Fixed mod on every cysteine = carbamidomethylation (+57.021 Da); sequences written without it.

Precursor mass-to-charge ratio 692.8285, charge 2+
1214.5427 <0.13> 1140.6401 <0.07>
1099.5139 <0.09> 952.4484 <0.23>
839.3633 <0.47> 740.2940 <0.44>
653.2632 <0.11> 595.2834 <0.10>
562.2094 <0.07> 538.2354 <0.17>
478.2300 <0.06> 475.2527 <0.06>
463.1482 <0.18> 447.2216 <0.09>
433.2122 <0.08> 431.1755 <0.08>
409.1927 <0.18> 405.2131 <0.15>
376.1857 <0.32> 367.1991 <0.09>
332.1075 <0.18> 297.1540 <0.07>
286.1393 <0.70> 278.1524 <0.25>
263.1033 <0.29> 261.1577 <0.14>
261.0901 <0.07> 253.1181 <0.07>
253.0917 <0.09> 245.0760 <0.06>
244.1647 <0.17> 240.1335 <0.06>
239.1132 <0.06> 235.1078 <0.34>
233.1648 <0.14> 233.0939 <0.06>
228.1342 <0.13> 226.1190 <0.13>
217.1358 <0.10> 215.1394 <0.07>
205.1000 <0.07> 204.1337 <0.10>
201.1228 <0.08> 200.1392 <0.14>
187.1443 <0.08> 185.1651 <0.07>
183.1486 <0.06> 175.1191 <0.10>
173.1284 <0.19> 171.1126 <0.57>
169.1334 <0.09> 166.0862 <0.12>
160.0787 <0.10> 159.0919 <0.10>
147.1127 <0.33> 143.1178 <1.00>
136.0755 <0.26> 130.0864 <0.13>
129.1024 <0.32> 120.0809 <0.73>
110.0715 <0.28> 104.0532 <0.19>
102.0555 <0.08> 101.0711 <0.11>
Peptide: AVDFLVSDEMMK
How sure: confident, 99%
Also possible: none found
Modified residues: none; Chemical formula: C60H97N13O20S2; Calculated mass: 1383.6414 Da; Precursor mass error: +0.7 ppm; Intensity explained: 71%; Bonds covered: 10 of 11; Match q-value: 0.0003; Neutral mass: 1383.642 Da; Order not fixed by the main ion series: A1-V2
Annotated peaks:
imm(E) 102.0555
imm(M) 104.0532
imm(F) 120.0809
y1-H2O 129.1024
y1-NH3 130.0864
a2 143.1178
y1 147.1127
b2 171.1126
internal EM-CO 233.0939
internal FL-CO 233.1648
internal DF-CO 235.1078
internal DE 245.0760
internal EM 261.0901
internal FL 261.1577
internal DF 263.1033
y2 278.1524
b3 286.1393
internal SDE 332.1075
internal DFL 376.1857
a4 405.2131
y3 409.1927
internal VSDE 431.1755
b4 433.2122
internal SDEM 463.1482
internal VDFL 475.2527
y4 538.2354
y5 653.2632
y6 740.2940
y7 839.3633
y8 952.4484
y9 1099.5139
y10 1214.5427

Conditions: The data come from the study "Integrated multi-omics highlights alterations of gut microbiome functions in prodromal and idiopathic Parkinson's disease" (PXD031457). The enzyme used for digestion was trypsin. Measured on Q Exactive HF.